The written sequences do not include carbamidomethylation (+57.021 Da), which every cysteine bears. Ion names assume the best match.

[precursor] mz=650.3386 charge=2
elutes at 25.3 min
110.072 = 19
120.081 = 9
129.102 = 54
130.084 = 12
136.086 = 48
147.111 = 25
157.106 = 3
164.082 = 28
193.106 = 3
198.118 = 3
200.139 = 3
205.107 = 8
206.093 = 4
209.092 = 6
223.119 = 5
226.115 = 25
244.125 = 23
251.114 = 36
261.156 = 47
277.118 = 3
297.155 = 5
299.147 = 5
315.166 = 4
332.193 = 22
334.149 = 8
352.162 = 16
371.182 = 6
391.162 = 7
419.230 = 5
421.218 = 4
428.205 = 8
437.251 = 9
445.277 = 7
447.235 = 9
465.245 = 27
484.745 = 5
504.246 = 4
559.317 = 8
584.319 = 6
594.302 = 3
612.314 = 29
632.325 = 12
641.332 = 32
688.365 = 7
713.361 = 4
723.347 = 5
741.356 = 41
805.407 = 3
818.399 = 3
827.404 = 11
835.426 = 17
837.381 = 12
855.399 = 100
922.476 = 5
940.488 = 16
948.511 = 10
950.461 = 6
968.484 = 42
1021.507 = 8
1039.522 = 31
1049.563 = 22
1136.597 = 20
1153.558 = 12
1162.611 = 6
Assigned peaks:
147.111,y1+ +K
261.156,y2+ +N
332.193,y3+ +A
445.277,y4+ +L
559.317,y5+ +N
688.365,y6+ +E
835.426,y7+ +F
948.511,y8+ +I
1049.563,y9+ +T
1136.597,y10+ +S
164.082,b1+ +(+26.02)-H
251.114,b2+ +S
352.162,b3+ +T
465.245,b4+ +I
612.314,b5+ +F
741.356,b6+ +E
371.182,b6++
855.399,b7+ +N
428.205,b7++
968.484,b8+ +L
484.745,b8++
1039.522,b9+ +A
1153.558,b10+ +N
129.102,y1-H2O+
130.084,y1-NH3+
315.166,y3-NH3+
818.399,y7-NH3+
334.149,b3-H2O+
447.235,b4-H2O+
594.302,b5-H2O+
723.347,b6-H2O+
837.381,b7-H2O+
1021.507,b9-H2O+
136.086,a1+
223.119,a2+
437.251,a4+
584.319,a5+
713.361,a6+
827.404,a7+
940.488,a8+
641.332,precursor-H2O++
277.118,int(FE)
391.162,int(FEN)
504.246,int(IFEN)
110.072,immonium H
120.081,immonium F
Best hit: (+26.02)-HSTIFENLANK, probability 0.85
Modified residues: an acetaldehyde adduct on the N-terminus
Theoretical neutral mass: 1298.6619 Da
Mass error: +0.6 ppm
Matched intensity: 87%
Cleavages seen: 10 of 10
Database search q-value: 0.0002
Organism: Homo sapiens
Residues the ladder does not order: none

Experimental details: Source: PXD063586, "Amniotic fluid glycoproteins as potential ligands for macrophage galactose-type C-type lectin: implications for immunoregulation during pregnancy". The origin of the sample is Homo sapiens. Conditions of this sample: material: amniotic fluid. Proteins were proteolysed with trypsin. Instrument | Orbitrap Exploris 480.